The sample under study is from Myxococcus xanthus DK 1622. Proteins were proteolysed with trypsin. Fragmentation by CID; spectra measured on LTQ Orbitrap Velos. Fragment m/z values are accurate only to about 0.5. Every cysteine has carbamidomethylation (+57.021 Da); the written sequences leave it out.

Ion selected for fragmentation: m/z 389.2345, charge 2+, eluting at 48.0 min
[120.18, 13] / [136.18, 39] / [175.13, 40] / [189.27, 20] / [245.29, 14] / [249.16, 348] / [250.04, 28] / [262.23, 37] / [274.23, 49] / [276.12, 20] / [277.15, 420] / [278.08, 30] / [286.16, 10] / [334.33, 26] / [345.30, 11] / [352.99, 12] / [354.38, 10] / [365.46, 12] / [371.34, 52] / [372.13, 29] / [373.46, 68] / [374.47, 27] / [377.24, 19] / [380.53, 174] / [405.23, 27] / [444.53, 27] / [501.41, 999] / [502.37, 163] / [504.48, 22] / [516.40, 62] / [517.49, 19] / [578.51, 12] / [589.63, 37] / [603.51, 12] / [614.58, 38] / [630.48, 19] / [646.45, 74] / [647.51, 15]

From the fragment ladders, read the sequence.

The neutral mass of the precursor (m/z 389.2345, 2+) is 776.454 Da.

y series, C-terminal residue first, counted from water plus a proton (19.018):
y1 175.13: +156.11 = R
y2 274.23: +99.10 = V
y3 373.46: +99.23 = V
y4 444.53: +71.07 = A
y5 501.41: +56.88 = G
y6 614.58: +113.17 = L/I
Delta (MH+ - last y): 162.88 = Y

Here is the b series, read from the N-terminus and starting from a proton (1.007):
b2 277.15: +276.14 = possibly E + F, or E + M(+15.99), or L/I + Y (order not shown)
b3 334.33: +57.18 = G
b4 405.23: +70.90 = A
b5 504.48: +99.25 = V
From the last b ion to the whole peptide (MH+ - H2O): 254.97 = possibly R + V (order not shown)

The assignment is YLGAVVR, and calculation gives its mass as 776.454 Da. The ladders do not distinguish L from I.

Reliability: 0.99
Peak labels: 175.13 y1, 249.16 a2, 274.23 y2, 277.15 b2, 334.33 b3, 373.46 y3, 380.53 precursor-H2O 2+, 405.23 b4, 444.53 y4, 501.41 y5, 502.37 y5 isotope, 504.48 b5, 614.58 y6